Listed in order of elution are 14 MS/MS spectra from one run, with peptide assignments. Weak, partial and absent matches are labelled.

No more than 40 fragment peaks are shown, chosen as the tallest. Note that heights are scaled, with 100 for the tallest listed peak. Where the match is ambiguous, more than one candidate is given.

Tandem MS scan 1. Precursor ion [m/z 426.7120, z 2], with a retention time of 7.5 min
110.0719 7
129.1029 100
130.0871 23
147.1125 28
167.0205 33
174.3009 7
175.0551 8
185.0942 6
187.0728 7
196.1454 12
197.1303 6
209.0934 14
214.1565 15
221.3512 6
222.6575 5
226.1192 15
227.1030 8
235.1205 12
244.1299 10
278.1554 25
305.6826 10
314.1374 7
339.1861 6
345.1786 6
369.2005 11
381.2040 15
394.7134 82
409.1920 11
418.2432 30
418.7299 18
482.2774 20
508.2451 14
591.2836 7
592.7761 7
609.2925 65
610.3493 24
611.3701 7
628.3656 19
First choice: DKTTEMK, 99%
Chemical formula: C34H61N9O14S
Protein match: Small ribosomal subunit protein bS1 (C3Y92_01540, A0A4P6HG13)
Order taken from the database: T4-E5
Fragment assignments: 129.1029 (y1-H2O) | 609.2925 (y5) | 147.1125 (y1) | 278.1554 (y2) | 130.0871 (y1-NH3) | 226.1192 (b2-H2O) | 508.2451 (y4) | 369.2005 (y6++) | 244.1299 (b2) | 227.1030 (b2-NH3) | 591.2836 (y5-H2O) | 345.1786 (b3)

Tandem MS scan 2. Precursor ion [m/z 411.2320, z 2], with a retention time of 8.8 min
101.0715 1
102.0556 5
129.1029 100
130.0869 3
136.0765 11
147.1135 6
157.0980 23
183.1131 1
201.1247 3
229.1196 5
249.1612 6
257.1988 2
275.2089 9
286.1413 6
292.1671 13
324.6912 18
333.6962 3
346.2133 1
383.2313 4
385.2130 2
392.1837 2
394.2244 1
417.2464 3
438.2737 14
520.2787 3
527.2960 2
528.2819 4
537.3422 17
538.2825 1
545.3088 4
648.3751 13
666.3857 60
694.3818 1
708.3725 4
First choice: LYQAAQK, 90%
Chemical formula: C37H60N10O11
Protein match: Uncharacterized protein (C3Y92_05035, A0A4P6HZ39)
Order taken from the database: A5-Q6
Fragment assignments: 129.1029 (y1-H2O) | 136.0765 (imm. Y) | 147.1135 (y1) | 249.1612 (a2) | 708.3725 (y6) | 545.3088 (y5) | 528.2819 (y5-NH3) | 130.0869 (y1-NH3) | 417.2464 (y4) | 101.0715 (imm. Q) | 346.2133 (y3)

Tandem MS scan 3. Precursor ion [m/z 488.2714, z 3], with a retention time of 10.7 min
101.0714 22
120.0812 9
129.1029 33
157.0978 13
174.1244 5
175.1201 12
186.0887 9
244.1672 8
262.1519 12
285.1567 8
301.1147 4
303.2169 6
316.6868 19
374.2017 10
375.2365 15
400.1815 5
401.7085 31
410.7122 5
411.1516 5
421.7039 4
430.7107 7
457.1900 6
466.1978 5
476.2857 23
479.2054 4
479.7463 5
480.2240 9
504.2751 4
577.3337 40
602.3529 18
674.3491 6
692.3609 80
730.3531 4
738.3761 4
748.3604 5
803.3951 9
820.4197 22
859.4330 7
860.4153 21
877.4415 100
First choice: FKQAGDTLTEKPK, 90%
Chemical formula: C65H107N17O21
Protein match: histidine kinase (C3Y92_19080, A0A4P6I595)
Order taken from the database: F1-T7, T9-K11, P12-K13
Fragment assignments: 129.1029 (y1-H2O) | 101.0714 (imm. Q) | 602.3529 (y5) | 120.0812 (imm. F) | 244.1672 (y2) | 748.3604 (b7) | 730.3531 (b7-H2O)
Likely also present: VGQDTTLSR/2 at m/z 488.76, with 157.0978 (b2) | 175.1201 (y1) | 262.1519 (y2) | 285.1567 (b3) | 375.2365 (y3) | 400.1815 (b4) | 476.2857 (y4) | 577.3337 (y5) | 692.3609 (y6) | 820.4197 (y7) | 877.4415 (y8)

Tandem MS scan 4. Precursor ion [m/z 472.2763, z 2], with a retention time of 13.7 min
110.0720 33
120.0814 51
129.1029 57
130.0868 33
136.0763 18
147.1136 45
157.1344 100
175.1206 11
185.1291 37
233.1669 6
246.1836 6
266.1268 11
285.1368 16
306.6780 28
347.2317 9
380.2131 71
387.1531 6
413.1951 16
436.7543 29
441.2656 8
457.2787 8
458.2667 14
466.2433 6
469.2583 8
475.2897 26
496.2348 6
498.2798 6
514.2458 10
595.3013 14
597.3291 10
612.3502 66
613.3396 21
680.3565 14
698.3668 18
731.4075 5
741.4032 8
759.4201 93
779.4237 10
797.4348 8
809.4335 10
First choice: ALFHQTVK, 99%
Chemical formula: C44H70N12O11
Protein match: PAS domain S-box protein (C3Y92_11895, A0A4P6HMN1)
Order taken from the database: none
Fragment assignments: 157.1344 (a2) | 759.4201 (y6) | 380.2131 (y6++) | 612.3502 (y5) | 129.1029 (y1-H2O) | 120.0814 (imm. F) | 147.1136 (y1) | 185.1291 (b2) | 110.0720 (imm. H) | 130.0868 (y1-NH3) | 436.7543 (y7++) | 306.6780 (y5++) | 475.2897 (y4) | 698.3668 (b6) | 413.1951 (internal-FHQ) | 285.1368 (internal-FH) | 680.3565 (b6-H2O) | 458.2667 (y4-NH3) | 266.1268 (internal-HQ) | 779.4237 (b7-H2O) | 514.2458 (internal-FHQT) | 347.2317 (y3) | 469.2583 (b4) | 441.2656 (a4) | 457.2787 (y4-H2O) | 797.4348 (b7) | 741.4032 (y6-H2O) | 246.1836 (y2) | 466.2433 (internal-HQTV)

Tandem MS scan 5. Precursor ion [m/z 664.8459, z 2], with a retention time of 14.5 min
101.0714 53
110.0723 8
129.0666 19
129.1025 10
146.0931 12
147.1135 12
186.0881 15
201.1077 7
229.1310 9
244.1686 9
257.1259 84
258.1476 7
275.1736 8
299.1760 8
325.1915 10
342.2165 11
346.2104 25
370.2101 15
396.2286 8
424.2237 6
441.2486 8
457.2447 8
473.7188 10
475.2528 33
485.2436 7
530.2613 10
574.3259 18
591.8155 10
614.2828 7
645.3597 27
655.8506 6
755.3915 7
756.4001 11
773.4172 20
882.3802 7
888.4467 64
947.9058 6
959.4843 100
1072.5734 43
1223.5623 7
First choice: AGQLADQAVEAQK, 99%
Chemical formula: C55H93N17O21
Protein match: Methyl-accepting chemotaxis protein (C3Y92_08820, A0A4P6HJM6)
Order taken from the database: A1-G2
Fragment assignments: 959.4843 (y9) | 257.1259 (b3) | 888.4467 (y8) | 101.0714 (a2) | 1072.5734 (y10) | 475.2528 (y4) | 645.3597 (y6) | 346.2104 (y3) | 773.4172 (y7) | 129.0666 (b2) | 574.3259 (y5) | 186.0881 (internal-GQ) | 370.2101 (b4) | 147.1135 (y1) | 342.2165 (a4) | 756.4001 (y7-NH3) | 129.1025 (y1-H2O) | 591.8155 (y11-H2O++) | 229.1310 (a3) | 441.2486 (b5) | 457.2447 (y4-H2O) | 275.1736 (y2) | 258.1476 (y2-NH3) | 424.2237 (b5-NH3)

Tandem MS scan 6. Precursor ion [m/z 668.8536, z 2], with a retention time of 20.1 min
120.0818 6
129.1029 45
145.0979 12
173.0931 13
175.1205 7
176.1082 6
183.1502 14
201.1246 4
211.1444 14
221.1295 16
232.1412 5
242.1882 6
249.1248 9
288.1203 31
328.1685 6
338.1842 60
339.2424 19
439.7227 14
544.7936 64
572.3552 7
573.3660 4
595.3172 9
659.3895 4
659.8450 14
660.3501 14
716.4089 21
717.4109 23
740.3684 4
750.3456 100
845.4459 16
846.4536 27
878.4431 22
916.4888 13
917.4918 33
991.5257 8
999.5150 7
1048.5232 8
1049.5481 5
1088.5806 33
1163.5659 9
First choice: FTPLKPEADYR, 99%
Chemical formula: C62H93N15O18
Protein match: Multifunctional 2',3'-cyclic-nucleotide 2'-phosphodiesterase/5'-nucleotidase/3'-nucleotidase (C3Y92_01290, A0A4P6HHW5)
Order taken from the database: P6-D9
Fragment assignments: 750.3456 (y6) | 544.7936 (y9++) | 338.1842 (y2) | 1088.5806 (y9) | 878.4431 (y7) | 339.2424 (internal-PLK) | 221.1295 (a2) | 660.3501 (precursor-H2O++ iso1) | 211.1444 (internal-PL) | 659.8450 (precursor-H2O++) | 183.1502 (internal-PL-CO) | 439.7227 (y7++) | 595.3172 (y10++) | 249.1248 (b2) | 991.5257 (y8) | 175.1205 (y1) | 999.5150 (b9) | 120.0818 (imm. F) | 328.1685 (b3-H2O) | 242.1882 (internal-LK)
Likely also present: TADMAEGSGAVLGR/2 at m/z 667.83, with 173.0931 (b2) | 232.1412 (y2) | 288.1203 (b3) | 572.3552 (y6) | 659.3895 (y7) | 716.4089 (y8) | 916.4888 (y10)

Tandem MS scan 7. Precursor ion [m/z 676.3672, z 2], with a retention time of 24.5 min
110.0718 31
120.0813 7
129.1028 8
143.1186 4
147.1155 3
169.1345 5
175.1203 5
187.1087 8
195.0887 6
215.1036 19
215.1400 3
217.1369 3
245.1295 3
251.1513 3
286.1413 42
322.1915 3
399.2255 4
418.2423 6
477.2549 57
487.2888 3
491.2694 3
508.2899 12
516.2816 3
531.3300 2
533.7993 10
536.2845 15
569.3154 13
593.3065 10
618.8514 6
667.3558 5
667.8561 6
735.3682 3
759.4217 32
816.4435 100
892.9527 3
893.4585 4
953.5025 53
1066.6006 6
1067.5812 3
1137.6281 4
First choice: DVALHGPMIGVSR, 99%
Chemical formula: C58H98N18O17S
Protein match: 3-octaprenyl-4-hydroxybenzoate carboxy-lyase (C3Y92_05150, A0A4P6HHQ7)
Order taken from the database: P7-M8, G10-S12
Fragment assignments: 816.4435 (y8) | 477.2549 (y9++) | 953.5025 (y9) | 286.1413 (b3) | 759.4217 (y7) | 110.0718 (imm. H) | 215.1036 (b2) | 536.2845 (b5) | 569.3154 (y11++) | 508.2899 (a5) | 593.3065 (b6) | 533.7993 (y10++) | 187.1087 (a2) | 618.8514 (y12++) | 418.2423 (y4) | 667.8561 (precursor-NH3++) | 195.0887 (internal-HG) | 175.1203 (y1) | 667.3558 (precursor-H2O++) | 399.2255 (b4) | 1137.6281 (y11) | 251.1513 (internal-LH) | 322.1915 (internal-ALH) | 531.3300 (y5)

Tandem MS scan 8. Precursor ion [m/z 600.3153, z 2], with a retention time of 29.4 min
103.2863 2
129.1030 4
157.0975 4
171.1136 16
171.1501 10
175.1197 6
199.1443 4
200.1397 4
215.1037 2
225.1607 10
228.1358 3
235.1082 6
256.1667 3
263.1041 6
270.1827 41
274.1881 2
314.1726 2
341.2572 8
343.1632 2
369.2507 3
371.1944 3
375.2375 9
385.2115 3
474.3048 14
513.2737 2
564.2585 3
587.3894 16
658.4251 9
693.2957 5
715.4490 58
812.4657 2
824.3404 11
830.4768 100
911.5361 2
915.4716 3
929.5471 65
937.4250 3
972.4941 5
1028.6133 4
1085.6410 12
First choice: NLGPTLQDWR, 90%
Chemical formula: C53H82N16O16
Protein match: Chromosome partitioning protein (C3Y92_17835, A0A4P6HQE5)
Order taken from the database: N1-L2, P4-W9
Fragment assignments: 175.1197 (y1) | 972.4941 (y8) | 200.1397 (a2) | 915.4716 (y7) | 228.1358 (b2)
Likely also present: LGVVDGALVTVR/2 at m/z 599.86, with 171.1136 (b2) | 270.1827 (b3) | 274.1881 (y2) | 369.2507 (b4) | 375.2375 (y3) | 474.3048 (y4) | 587.3894 (y5) | 658.4251 (y6) | 715.4490 (y7) | 830.4768 (y8) | 929.5471 (y9) | 1028.6133 (y10)

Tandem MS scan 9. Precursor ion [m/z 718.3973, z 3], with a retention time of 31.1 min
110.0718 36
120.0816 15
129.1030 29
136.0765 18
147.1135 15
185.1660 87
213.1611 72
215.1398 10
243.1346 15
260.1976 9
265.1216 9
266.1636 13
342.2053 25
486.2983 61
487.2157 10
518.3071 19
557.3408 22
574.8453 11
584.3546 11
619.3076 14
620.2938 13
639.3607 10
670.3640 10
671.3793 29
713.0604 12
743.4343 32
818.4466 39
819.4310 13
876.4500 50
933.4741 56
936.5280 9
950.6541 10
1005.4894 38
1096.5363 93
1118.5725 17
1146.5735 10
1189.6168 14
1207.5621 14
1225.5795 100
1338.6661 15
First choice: HKLADKVTAALEGSLSDELR, 90%
Chemical formula: C92H157N27O32
Protein match: Pyruvate:ferredoxin oxidoreductase (nifJ, A0A4P6HK05)
Order taken from the database: H1-K2, L3-A9, S14-L15, S16-E18, L19-R20
Fragment assignments: 933.4741 (b18++) | 876.4500 (y8) | 1005.4894 (y9) | 110.0718 (imm. H) | 518.3071 (b10++) | 1118.5725 (y10) | 619.3076 (y5) | 1189.6168 (y11) | 819.4310 (y7) | 266.1636 (b2) | 574.8453 (b11++) | 639.3607 (b12++)
Likely also present: VLEYDFNAPEIK/2 at m/z 719.36, with 147.1135 (y1) | 213.1611 (b2) | 260.1976 (y2) | 342.2053 (b3) | 486.2983 (y4) | 620.2938 (b5) | 671.3793 (y6) | 818.4466 (y7) | 1096.5363 (y9) | 1225.5795 (y10) | 1338.6661 (y11)

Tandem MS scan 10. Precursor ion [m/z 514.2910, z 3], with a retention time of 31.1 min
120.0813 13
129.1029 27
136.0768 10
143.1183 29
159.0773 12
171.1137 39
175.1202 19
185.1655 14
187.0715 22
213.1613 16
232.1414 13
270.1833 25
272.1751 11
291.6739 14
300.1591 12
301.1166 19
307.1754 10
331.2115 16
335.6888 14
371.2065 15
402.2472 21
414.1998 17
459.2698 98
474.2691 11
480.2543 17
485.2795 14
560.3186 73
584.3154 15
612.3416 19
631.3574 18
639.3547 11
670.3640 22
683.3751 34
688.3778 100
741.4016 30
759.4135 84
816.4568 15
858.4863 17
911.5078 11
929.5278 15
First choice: GGGELVVAVAGATGAVGR, 99%
Chemical formula: C65H113N21O22
Protein match: Aspartate-semialdehyde dehydrogenase (asd, A0A4P6HNH1)
Order taken from the database: G1-E4
Fragment assignments: 688.3778 (y8) | 459.2698 (y5) | 759.4135 (y9) | 560.3186 (y6) | 171.1137 (internal-VA) | 683.3751 (b8) | 741.4016 (y9-H2O) | 143.1183 (internal-VA-CO) | 270.1833 (internal-VVA) | 187.0715 (internal-GE) | 670.3640 (y8-H2O) | 402.2472 (y4) | 175.1202 (y1) | 301.1166 (b4) | 612.3416 (b7) | 631.3574 (y7) | 414.1998 (b5) | 858.4863 (y10) | 331.2115 (y3) | 213.1613 (internal-LV) | 371.2065 (y9-H2O++) | 929.5278 (y11) | 185.1655 (internal-LV-CO) | 335.6888 (y8-H2O++) | 232.1414 (y2) | 300.1591 (internal-GEL) | 159.0773 (internal-TG) | 911.5078 (y11-H2O) | 307.1754 (y7-H2O++)

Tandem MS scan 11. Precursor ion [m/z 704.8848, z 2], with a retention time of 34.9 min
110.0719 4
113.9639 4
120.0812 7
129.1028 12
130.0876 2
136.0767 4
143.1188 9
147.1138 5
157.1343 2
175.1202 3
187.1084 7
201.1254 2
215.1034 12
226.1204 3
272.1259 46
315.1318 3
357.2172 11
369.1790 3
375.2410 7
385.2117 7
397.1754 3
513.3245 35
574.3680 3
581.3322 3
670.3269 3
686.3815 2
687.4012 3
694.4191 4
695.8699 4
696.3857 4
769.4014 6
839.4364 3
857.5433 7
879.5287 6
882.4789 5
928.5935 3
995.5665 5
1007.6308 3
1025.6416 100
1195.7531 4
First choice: QADVLIVSGTMFK, 90%
Chemical formula: C63H105N15O19S
Protein match: Multifunctional fusion protein (nuoD, A0A4P6I389)
Order taken from the database: Q1-D3, S8-F12
Fragment assignments: 129.1028 (y1-H2O) | 120.0812 (imm. F) | 769.4014 (y7) | 995.5665 (y9) | 882.4789 (y8) | 147.1138 (y1) | 670.3269 (y6) | 397.1754 (b4-NH3) | 315.1318 (b3) | 130.0876 (y1-NH3)

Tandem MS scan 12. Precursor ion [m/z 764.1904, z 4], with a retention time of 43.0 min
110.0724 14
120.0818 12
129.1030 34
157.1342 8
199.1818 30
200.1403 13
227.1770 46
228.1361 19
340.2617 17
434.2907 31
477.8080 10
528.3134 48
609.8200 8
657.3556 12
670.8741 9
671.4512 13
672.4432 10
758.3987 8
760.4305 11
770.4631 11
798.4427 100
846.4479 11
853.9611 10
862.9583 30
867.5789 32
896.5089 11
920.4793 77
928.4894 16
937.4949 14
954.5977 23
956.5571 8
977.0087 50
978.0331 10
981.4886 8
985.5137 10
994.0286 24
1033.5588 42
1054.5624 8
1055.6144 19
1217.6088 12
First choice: KYTLLGPDEAEPSKGSISLLSPVGLALLGK, 60%
Fragment assignments: 129.1030 (y1-H2O) | 867.5789 (y9) | 434.2907 (y9++) | 994.0286 (b19++) | 954.5977 (y10) | 928.4894 (b18-H2O++) | 937.4949 (b18++) | 671.4512 (y7) | 1217.6088 (b11) | 985.5137 (b19-NH3++) | 477.8080 (y10++)

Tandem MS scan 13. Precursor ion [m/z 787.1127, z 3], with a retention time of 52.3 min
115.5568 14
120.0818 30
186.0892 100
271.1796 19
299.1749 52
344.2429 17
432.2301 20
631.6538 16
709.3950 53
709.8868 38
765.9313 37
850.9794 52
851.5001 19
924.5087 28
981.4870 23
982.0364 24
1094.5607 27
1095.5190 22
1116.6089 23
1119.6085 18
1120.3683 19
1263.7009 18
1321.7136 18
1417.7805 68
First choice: ANLVNFGILPLLLVDKADYDR, 90%
Chemical formula: C109H175N27O31
Protein match: Aconitate hydratase A (C3Y92_03145, A0A4P6HY93)
Order taken from the database: A1-N2, V4-F6, G7-I8, P10-L12, V14-R21
Fragment assignments: 186.0892 (b2) | 1417.7805 (y12) | 709.3950 (y12++) | 850.9794 (y15++) | 299.1749 (b3) | 765.9313 (y13++) | 120.0818 (imm. F) | 1094.5607 (y9) | 981.4870 (y8) | 432.2301 (internal-NFGI) | 271.1796 (a3)

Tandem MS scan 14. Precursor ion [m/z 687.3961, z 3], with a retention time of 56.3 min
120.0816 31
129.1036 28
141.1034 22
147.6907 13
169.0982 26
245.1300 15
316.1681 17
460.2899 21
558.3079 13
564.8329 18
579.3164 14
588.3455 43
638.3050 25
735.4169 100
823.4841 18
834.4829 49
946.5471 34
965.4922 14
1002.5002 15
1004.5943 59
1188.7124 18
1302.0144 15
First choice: APFVDVDKALGLVFQALTR, 90%
Chemical formula: C96H154N24O26
Protein match: Phosphate uptake regulator PhoU (C3Y92_05230, A0A4P6HJB1)
Order taken from the database: A1-P2, V4-K8, A9-L10, G11-L12, A16-R19
Fragment assignments: 735.4169 (y6) | 1004.5943 (y9) | 834.4829 (y7) | 588.3455 (y5) | 946.5471 (y17++) | 120.0816 (imm. F) | 169.0982 (b2) | 141.1034 (a2) | 460.2899 (y4) | 1188.7124 (y11) | 316.1681 (b3) | 245.1300 (internal-PF)

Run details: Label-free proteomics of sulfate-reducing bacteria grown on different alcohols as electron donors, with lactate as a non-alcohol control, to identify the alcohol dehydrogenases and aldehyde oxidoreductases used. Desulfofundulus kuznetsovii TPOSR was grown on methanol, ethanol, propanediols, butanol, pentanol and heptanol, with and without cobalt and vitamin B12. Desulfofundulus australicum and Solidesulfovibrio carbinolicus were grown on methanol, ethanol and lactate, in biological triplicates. Sample conditions: material: cells; genotype: wild type; treatment: electron donor: methanol; dose: 20 mM; medium: sulfate basal medium with cobalt and vitamin B12; time: mid-exponential phase. Proteolysis was carried out with trypsin. Spectra from Orbitrap Exploris 480, fragmentation method HCD.